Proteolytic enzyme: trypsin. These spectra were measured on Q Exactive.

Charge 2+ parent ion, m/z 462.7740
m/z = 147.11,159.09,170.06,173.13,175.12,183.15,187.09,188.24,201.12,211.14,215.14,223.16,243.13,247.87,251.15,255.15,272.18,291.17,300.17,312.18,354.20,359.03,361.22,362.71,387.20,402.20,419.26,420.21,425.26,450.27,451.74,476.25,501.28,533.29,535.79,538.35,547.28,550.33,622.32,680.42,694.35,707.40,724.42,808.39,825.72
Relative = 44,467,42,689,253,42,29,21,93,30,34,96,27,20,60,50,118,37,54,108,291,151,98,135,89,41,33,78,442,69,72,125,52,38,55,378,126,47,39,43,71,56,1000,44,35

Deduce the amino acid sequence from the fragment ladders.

The precursor has m/z 462.7740 and charge 2+, which gives a neutral mass of 923.533 Da.

y ions in order from the C-terminus, measured from water plus a proton (19.018):
y1 175.12: +156.10 = R
y2 312.18: +137.06 = H
y3 425.26: +113.08 = L/I
y4 538.35: +113.09 = L/I
y5 724.42: +186.07 = W
The whole peptide (MH+) lies 200.12 above the last y ion, matching a gap (could be L/I + S, or T + V, in either order)

Series: b; read from: N-terminus; start: a proton (1.007):
b2 201.12: +200.11 = a gap (could be L/I + S, or T + V, in either order)
b3 387.20: +186.08 = W

Reading, N- to C-terminus: {200.11}WLLHR (unresolved stretches are given as masses). Mass does not tell L from I, so L stands for either.

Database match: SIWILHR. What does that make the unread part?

200.11 Da is SI, whose residues add up to 200.116.
Peptide mass: 923.534 Da (calculated).

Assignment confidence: 99%
Peak annotations: immonium W at 159.09 | a2 at 173.13 | y1 at 175.12 | b2 at 201.12 | internal LH-CO at 223.16 | internal LH at 251.15 | internal IW-CO at 272.18 | internal IW at 300.17 | y2 at 312.18 | y5-NH3^2 at 354.20 | y5^2 at 362.71 | b3 at 387.20 | y6^2 at 419.26 | y3 at 425.26 | y4 at 538.35 | y5-NH3 at 707.40 | y5 at 724.42